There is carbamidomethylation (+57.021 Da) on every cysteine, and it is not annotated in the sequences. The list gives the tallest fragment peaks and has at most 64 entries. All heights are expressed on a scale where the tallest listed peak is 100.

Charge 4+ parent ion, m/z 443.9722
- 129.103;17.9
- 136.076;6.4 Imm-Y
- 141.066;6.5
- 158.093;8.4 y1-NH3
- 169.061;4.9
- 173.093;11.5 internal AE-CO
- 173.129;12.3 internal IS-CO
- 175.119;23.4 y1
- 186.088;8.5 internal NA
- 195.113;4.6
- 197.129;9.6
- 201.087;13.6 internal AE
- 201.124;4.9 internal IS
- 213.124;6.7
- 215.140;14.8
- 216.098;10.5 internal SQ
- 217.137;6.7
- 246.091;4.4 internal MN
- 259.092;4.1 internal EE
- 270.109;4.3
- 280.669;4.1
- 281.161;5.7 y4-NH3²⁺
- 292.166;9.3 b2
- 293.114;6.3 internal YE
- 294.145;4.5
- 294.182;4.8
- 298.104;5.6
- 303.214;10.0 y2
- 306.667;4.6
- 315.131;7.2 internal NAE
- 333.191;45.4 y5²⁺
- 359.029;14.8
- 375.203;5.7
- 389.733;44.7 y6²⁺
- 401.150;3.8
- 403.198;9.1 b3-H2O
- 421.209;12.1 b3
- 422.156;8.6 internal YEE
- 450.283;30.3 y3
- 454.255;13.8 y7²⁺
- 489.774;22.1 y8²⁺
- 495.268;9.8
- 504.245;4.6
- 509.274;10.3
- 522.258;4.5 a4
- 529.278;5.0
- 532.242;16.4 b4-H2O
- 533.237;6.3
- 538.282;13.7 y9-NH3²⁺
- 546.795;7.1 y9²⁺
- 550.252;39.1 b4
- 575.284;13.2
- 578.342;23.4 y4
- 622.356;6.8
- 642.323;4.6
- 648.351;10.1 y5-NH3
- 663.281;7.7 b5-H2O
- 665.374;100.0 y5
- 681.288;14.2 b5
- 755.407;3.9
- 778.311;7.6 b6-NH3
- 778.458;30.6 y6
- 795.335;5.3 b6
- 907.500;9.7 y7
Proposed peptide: KYEEMNAEISQFKR
Posterior probability: 0.99
Mods: none
Molecular formula: C77H121N21O25S
Monoisotopic mass: 1771.8563 Da
Error: +1.9 ppm
Explained intensity: 77%
Bonds covered: 12 of 13
Protein: Guanylate-binding protein 6 (GBP6, Q6ZN66)
Residues: 567-580
Species: Homo sapiens
Residues whose order the peaks leave open: K1-Y2

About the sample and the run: Sampled organism(s): Homo sapiens. Proteins were proteolysed with trypsin. Ion dissociation was performed by HCD.